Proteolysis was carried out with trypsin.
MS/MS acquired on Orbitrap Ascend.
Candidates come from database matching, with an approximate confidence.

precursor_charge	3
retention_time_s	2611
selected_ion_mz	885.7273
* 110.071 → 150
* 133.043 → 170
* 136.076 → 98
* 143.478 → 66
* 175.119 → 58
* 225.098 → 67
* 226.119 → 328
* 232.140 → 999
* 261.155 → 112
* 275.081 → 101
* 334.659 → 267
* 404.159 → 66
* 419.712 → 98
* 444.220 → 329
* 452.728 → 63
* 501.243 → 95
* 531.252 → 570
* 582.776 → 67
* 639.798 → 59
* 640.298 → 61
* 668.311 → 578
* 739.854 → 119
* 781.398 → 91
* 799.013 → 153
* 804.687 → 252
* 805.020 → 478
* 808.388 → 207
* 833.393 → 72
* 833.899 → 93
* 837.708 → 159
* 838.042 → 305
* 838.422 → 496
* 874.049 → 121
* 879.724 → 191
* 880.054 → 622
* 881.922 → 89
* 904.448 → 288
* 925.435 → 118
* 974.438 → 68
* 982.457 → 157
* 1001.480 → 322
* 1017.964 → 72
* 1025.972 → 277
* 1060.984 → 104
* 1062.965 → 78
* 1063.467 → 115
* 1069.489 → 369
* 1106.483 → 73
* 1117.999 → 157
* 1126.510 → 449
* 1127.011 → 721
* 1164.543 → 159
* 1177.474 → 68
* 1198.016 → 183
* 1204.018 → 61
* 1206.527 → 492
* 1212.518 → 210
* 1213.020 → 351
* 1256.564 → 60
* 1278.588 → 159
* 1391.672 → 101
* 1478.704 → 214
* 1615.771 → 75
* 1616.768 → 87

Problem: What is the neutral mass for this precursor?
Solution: 2654.160 Da, obtained as 3 × (m/z − 1.00728).

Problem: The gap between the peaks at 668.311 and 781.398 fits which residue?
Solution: Gap 113.087: leucine or isoleucine (L/I), residue mass 113.084.

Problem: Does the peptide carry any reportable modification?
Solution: Yes, it has carbamidomethylation on C4.

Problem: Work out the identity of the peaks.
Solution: y1 +R 175.119, y2 +G 232.140, y4 +PD 444.220, y5 +S 531.252, y6 +H 668.311, y6++ 334.659, y7 +I 781.398, y8 +G 838.422, y8++ 419.712, y9 +Y 1001.480, y9++ 501.243, y10 +Y 1164.543, y10++ 582.776, y11 +N 1278.588, y11++ 639.798, y12 +L 1391.672, y13 +S 1478.704, y13++ 739.854, y14 +H 1615.771, y14++ 808.388, y15++ +F 881.922, y16++ +S 925.435, y17++ +N 982.457, y18++ +S 1025.972, y19++ +S 1069.489, y20++ +N 1126.510, y21++ +C(+57.02) 1206.527, y21+++ 804.687, y22+++ +V 837.708, b4 404.159, b11 1177.474, b19++ 1062.965, b20++ +S 1106.483, b22++ +PD 1212.518, y19-NH3++ 1060.984, y20-NH3++ 1117.999, y21-NH3++ 1198.016, b3-H2O 226.119, precursor-H2O+++ 879.724, precursor-NH3+++ 880.054, int(HS) 225.098, int(C(+57.02)N) 275.081, Imm-H 110.071, Imm-C(cam) 133.043, Imm-Y 136.076, y11++ isotope 640.298, y21+++ isotope 805.020, y22+++ isotope 838.042, b19++ isotope 1063.467, y20++ isotope 1127.011, b22++ isotope 1213.020, y14 isotope 1616.768

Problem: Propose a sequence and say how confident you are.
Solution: GSVC(+57.02)NSSNSFHSLNYYGIHSPDGR [almost certain, 99%]